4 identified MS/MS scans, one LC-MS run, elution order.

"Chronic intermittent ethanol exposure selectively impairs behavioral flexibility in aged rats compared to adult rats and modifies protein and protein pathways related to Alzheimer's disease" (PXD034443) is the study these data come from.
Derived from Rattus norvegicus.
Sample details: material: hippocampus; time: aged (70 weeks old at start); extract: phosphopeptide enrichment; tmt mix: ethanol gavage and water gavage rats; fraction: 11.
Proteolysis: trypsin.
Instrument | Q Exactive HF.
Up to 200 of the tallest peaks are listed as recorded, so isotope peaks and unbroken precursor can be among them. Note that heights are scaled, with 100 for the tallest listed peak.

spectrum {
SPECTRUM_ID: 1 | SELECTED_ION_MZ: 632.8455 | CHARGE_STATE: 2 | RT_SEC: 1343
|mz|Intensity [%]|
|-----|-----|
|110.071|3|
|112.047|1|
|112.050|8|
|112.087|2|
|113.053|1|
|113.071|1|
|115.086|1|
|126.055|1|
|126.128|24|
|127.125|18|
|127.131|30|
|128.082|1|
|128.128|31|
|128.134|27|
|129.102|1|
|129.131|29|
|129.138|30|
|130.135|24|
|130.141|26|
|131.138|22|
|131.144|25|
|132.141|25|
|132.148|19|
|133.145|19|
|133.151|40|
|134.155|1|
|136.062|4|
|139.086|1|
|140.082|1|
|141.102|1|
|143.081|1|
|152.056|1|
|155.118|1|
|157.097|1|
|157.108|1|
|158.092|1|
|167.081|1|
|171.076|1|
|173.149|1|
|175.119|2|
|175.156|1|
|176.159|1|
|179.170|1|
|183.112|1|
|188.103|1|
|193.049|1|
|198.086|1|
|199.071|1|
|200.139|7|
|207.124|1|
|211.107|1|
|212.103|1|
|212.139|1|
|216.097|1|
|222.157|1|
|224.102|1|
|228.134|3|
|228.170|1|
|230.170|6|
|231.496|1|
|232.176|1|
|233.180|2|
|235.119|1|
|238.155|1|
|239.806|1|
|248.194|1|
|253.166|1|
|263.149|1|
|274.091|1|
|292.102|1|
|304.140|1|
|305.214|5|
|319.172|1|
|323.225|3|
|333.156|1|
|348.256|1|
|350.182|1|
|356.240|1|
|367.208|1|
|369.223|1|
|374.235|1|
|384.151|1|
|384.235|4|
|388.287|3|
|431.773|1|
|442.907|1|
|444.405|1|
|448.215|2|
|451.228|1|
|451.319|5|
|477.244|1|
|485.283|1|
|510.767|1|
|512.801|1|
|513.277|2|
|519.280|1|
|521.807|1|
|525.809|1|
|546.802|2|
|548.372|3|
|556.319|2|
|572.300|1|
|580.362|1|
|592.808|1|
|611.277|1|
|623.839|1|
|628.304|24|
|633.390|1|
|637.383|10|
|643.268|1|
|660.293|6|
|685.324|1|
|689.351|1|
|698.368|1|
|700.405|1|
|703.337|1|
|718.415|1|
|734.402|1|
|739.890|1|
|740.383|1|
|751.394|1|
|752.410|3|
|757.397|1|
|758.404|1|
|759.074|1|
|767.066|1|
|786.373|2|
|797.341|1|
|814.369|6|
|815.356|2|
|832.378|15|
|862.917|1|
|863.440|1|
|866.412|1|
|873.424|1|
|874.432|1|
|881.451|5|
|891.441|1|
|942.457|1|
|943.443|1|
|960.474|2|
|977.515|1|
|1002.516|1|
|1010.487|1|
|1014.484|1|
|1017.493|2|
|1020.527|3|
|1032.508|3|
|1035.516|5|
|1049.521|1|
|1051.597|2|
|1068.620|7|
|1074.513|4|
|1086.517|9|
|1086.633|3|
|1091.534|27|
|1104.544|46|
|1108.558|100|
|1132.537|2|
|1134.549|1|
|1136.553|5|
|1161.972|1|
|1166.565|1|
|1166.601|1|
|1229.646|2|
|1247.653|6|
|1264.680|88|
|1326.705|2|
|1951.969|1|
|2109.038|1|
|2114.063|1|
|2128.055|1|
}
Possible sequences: {"NLREDGEK(tmtpro)": "high, 99%"}
Chemical formula: C46[13C]7H90N14[15N]2O19
Calculated mass: 1263.6744 Da
Matched intensity: 62%
Fragment assignments:
p+ 1264.68
reporter ion 133.15
reporter ion 128.13
reporter ion 129.14
reporter ion 127.13
reporter ion 129.13
reporter ion 128.13
reporter ion 130.14
reporter ion 131.14
reporter ion 132.14
b5+ 628.30
reporter ion 130.14
reporter ion 126.13
reporter ion 131.14
reporter ion 132.15
reporter ion 133.15
reporter ion 127.13
y3+ 637.38
a2+ 200.14
b7+ 814.37
y1+ 451.32
y5+ 881.45
intact tag 305.21
b3+ 384.24
y4+ 752.41
y6-NH3+ 1020.53
b2+ 228.13
b4+ 513.28
immonium R-NH3 112.09
a7+ 786.37
b3-NH3+ 367.21
y5-H2O+ 863.44
a4+ 485.28
y6-NH3++ 510.77
b5-NH3+ 611.28
b6+ 685.32
b7-NH3+ 797.34
y2+ 580.36
p-H2O++ 623.84
y6++ 519.28
a3+ 356.24
y4-H2O+ 734.40
b2-NH3+ 211.11
reporter ion 134.16

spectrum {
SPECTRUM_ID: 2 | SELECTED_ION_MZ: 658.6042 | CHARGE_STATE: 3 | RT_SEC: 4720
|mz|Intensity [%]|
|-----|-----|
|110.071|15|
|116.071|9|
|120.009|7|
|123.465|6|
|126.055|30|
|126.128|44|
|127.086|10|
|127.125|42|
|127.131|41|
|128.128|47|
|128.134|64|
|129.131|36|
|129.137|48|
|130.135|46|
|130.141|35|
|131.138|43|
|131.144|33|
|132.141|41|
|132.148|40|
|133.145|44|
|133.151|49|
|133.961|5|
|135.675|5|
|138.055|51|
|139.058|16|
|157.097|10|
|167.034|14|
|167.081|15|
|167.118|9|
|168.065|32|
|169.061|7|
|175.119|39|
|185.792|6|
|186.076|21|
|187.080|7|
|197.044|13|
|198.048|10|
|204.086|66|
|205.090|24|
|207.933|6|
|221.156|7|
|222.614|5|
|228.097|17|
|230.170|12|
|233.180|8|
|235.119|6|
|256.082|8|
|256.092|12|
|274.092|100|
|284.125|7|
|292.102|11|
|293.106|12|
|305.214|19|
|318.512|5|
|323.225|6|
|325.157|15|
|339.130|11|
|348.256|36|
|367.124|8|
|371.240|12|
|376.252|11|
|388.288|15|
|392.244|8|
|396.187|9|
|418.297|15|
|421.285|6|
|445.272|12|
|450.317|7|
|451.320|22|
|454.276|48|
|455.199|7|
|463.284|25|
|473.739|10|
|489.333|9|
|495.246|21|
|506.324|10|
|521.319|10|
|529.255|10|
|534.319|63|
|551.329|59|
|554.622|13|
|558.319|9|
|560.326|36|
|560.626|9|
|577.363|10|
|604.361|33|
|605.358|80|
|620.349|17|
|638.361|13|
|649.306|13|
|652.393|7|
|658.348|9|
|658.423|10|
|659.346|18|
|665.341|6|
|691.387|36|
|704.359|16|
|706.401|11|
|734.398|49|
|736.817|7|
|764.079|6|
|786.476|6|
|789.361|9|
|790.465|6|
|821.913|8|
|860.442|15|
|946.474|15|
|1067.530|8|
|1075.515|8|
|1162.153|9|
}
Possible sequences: {"(tmtpro)-ASAAEGS(ph)EAS(ph)PPS(ph)LR": "high, 98%"}
Chemical formula: C66[13C]7H124N19[15N]2O36P3
Calculated mass: 1972.7906 Da
Matched intensity: 52%
Taxon: Rattus norvegicus
Fragment assignments:
b4+ 605.36
reporter ion 128.13
b3+ 534.32
y5-H3PO4+ 551.33
b5+ 734.40
reporter ion 133.15
y4-H3PO4+ 454.28
reporter ion 129.14
reporter ion 128.13
reporter ion 130.14
reporter ion 126.13
reporter ion 133.15
reporter ion 131.14
reporter ion 127.13
reporter ion 127.13
reporter ion 132.14
reporter ion 132.15
y1+ 175.12
reporter ion 129.13
a1+ 348.26
reporter ion 130.14
reporter ion 131.14
b2+ 463.28
intact tag 305.21
y5++ 325.16
b7-H3PO4+ 860.44
y5+ 649.31
b2-H2O+ 445.27
b1+ 376.25
a5+ 706.40
a4+ 577.36
a3+ 506.32
y7-H3PO4+ 789.36
y3+ 455.20

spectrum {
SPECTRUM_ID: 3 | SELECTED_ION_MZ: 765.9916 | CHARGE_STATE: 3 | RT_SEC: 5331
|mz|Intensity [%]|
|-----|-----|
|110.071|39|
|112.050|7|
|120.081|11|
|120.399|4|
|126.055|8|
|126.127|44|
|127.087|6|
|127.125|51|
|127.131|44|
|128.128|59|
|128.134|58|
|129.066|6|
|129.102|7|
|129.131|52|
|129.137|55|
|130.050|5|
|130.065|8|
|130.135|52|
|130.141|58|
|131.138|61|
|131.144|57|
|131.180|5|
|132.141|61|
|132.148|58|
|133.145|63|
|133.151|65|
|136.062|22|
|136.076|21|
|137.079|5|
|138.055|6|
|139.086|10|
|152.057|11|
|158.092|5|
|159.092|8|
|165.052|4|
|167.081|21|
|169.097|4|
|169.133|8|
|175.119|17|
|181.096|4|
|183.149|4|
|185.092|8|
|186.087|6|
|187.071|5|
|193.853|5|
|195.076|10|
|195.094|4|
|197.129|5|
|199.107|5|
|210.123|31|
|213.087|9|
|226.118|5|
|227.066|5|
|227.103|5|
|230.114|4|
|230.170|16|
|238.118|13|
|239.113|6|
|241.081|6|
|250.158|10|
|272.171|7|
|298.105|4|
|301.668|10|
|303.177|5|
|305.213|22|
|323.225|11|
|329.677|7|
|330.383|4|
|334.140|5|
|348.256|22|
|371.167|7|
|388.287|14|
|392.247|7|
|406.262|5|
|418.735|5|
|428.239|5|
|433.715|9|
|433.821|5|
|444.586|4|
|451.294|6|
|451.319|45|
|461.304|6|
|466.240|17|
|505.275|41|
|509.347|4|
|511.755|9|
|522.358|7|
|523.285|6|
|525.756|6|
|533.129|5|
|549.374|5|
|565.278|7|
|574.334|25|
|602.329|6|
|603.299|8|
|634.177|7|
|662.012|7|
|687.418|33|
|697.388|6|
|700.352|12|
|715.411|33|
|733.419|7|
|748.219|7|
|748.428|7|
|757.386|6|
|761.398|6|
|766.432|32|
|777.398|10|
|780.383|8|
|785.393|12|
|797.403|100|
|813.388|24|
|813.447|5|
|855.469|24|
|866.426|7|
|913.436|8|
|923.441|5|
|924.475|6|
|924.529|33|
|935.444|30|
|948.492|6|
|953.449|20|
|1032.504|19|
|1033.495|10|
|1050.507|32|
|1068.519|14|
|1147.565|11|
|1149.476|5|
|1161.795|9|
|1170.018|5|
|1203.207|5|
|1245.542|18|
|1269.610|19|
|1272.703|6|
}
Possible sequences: {"(tmtpro)-MS(ph)PLAS(ph)PPSS(ph)PPHYQR": "high, 98%"}
Chemical formula: C85[13C]7H146N23[15N]2O35P3S
Calculated mass: 2294.9522 Da
Matched intensity: 57%
Taxon: Rattus norvegicus
Fragment assignments:
y6+ 797.40
reporter ion 133.15
reporter ion 133.15
reporter ion 132.14
reporter ion 131.14
reporter ion 128.13
reporter ion 130.14
reporter ion 132.15
reporter ion 128.13
reporter ion 131.14
reporter ion 129.14
reporter ion 129.13
reporter ion 130.14
reporter ion 127.13
reporter ion 127.13
reporter ion 126.13
b2-H3PO4+ 505.28
immonium H 110.07
b4-H3PO4+ 715.41
b7-H3PO4+ 1050.51
b4+ 813.39
intact tag 305.21
immonium Y 136.08
b6-H3PO4+ 953.45
y1+ 175.12
y3+ 466.24
y5+ 700.35
a4+ 785.39
y7-H3PO4++ 433.72
y4+ 603.30
y6-NH3+ 780.38
b3-H3PO4+ 602.33
y9-H3PO4++ 525.76
y2+ 303.18
y1-NH3+ 158.09
immonium Y M+1 137.08

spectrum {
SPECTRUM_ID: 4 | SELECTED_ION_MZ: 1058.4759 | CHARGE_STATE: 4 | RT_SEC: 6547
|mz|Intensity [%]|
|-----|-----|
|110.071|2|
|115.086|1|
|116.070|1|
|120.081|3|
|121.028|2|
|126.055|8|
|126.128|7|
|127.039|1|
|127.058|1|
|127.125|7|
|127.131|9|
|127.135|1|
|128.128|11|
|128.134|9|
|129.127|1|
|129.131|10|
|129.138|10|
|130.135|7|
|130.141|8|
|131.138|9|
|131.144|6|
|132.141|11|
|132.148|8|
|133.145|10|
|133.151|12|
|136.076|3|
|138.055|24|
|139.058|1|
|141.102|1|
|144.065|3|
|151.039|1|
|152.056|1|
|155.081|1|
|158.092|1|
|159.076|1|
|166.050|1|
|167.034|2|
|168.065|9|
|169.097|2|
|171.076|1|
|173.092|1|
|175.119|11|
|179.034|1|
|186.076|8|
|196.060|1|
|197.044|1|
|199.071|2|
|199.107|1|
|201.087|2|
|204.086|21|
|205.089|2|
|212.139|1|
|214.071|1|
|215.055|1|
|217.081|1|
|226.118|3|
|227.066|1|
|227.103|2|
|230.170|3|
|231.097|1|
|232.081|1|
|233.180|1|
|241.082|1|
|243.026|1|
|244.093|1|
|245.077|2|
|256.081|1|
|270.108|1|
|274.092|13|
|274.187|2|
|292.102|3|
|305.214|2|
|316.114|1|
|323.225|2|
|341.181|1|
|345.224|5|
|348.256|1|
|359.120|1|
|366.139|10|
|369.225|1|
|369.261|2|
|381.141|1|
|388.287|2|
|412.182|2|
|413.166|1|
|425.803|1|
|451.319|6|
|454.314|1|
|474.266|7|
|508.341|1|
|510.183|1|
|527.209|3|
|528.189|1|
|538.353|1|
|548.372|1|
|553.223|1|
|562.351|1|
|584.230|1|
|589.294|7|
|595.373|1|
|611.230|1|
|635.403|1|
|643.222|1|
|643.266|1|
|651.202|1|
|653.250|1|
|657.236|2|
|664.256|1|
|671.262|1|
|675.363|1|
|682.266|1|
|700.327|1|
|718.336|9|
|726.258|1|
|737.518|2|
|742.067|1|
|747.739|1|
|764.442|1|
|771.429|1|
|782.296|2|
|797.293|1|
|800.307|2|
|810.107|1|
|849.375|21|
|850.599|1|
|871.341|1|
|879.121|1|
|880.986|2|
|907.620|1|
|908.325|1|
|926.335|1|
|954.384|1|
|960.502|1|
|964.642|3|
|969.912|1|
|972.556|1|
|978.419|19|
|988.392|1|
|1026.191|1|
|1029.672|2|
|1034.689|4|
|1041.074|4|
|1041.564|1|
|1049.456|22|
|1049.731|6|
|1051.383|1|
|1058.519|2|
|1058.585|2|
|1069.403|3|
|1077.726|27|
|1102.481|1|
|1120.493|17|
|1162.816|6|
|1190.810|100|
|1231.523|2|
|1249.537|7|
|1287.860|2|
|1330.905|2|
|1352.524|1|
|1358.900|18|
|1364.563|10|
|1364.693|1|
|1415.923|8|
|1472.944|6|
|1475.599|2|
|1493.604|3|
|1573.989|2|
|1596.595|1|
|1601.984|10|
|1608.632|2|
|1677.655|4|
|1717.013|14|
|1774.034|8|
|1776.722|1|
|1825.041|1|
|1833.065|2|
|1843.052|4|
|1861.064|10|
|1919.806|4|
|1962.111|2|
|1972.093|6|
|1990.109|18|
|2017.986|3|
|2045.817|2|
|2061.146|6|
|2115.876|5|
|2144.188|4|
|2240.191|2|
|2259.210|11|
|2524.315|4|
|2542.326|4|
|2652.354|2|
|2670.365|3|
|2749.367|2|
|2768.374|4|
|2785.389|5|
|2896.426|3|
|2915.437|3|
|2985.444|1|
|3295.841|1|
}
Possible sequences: {"(tmtpro)-K(tmtpro)LGGLLPAGGEN(deam)GS(ph)EAT(ph)DVSDEDEAAEMEDEAVR": "fairly high, 90%"}
Chemical formula: C156[13C]14H276N40[15N]4O74P2S
Calculated mass: 4229.8734 Da
Matched intensity: 63%
Taxon: Rattus norvegicus
Fragment assignments:
b6+ 1190.81
b5+ 1077.73
y9+ 1049.46
y7+ 849.38
y8+ 978.42
b8+ 1358.90
y10+ 1120.49
b12+ 1717.01
reporter ion 133.15
reporter ion 128.13
reporter ion 132.14
y1+ 175.12
reporter ion 129.13
b11+ 1601.98
reporter ion 129.14
y12+ 1364.56
reporter ion 133.15
y6+ 718.34
reporter ion 128.13
reporter ion 131.14
reporter ion 127.13
b13+ 1774.03
reporter ion 132.15
b9+ 1415.92
reporter ion 130.14
reporter ion 127.13
reporter ion 130.14
y5+ 589.29
y4+ 474.27
y11+ 1249.54
reporter ion 126.13
reporter ion 131.14
b10+ 1472.94
a6+ 1162.82
b15-H3PO4+ 1972.09
a5+ 1049.73
y3+ 345.22
b14-H3PO4+ 1843.05
y15-H2O+ 1677.66
PAGGEN(deam) internal 527.21
b4+ 964.64
PAG internal 226.12
y13+ 1493.60
y2+ 274.19
intact tag 305.21
y11-H2O+ 1231.52
y14+ 1608.63
EN(deam) internal 245.08
b7+ 1287.86
EA internal 201.09
y13-H2O+ 1475.60
a8+ 1330.91
PA internal 169.10
a11+ 1573.99
b1+ 737.52
b1++ 369.26
PAGGE internal 412.18
PA-CO internal 141.10
b2+ 850.60
GGE internal 244.09
b3+ 907.62
DEA internal 316.11
y1-NH3+ 158.09
EN(deam)-CO internal 217.08
y16-H2O+ 1776.72
EA-CO internal 173.09
b2++ 425.80
EN(deam)-H2O internal 227.07
GGEN(deam) internal 359.12
reporter ion 129.13
y6-H2O+ 700.33
reporter ion 127.14
b3++ 454.31
y10-H2O+ 1102.48